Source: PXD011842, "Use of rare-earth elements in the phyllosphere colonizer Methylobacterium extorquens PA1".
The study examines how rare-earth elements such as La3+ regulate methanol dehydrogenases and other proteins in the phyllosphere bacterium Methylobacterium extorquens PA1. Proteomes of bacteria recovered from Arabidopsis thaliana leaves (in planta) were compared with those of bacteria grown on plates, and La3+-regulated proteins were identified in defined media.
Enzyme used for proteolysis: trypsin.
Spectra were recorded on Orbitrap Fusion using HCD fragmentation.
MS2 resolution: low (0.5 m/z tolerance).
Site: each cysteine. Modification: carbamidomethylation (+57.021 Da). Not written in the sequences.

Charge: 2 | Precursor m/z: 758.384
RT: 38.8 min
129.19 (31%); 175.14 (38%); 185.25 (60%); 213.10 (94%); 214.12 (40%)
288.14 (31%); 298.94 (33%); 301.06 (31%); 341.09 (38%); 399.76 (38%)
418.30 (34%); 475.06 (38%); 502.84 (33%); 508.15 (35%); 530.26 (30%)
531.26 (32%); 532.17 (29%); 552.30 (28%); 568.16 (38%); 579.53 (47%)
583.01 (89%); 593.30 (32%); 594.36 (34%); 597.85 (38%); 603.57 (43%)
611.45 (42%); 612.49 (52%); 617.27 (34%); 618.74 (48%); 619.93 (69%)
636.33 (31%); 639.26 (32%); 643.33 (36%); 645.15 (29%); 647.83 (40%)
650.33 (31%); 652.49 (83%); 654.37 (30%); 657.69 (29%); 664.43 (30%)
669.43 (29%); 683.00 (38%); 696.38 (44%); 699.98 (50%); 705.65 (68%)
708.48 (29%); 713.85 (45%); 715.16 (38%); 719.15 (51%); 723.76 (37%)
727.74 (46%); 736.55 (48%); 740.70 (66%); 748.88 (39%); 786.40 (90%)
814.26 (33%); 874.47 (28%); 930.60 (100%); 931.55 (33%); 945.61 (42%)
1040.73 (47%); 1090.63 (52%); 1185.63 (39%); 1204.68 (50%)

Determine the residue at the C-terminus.
Arginine, symbol R.

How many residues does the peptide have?
15 amino acid residues.

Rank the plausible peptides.
IVVNCGSPASGGELR (prob. 0.99)

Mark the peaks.
175.14 (y_1), 185.25 (a_2), 213.10 (b_2), 288.14 (y_2), 531.26 (y_5), 643.33 (b_6), 652.49 (y_13(2+)), 786.40 (y_8), 930.60 (y_10), 931.55 (y_10 iso1), 1090.63 (y_11), 1204.68 (y_12)

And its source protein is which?
Heparinase II/III family protein (KEC54_14505, A0AAX3W8S6), residues 363 to 377 (other genes whose proteins hold it: 1).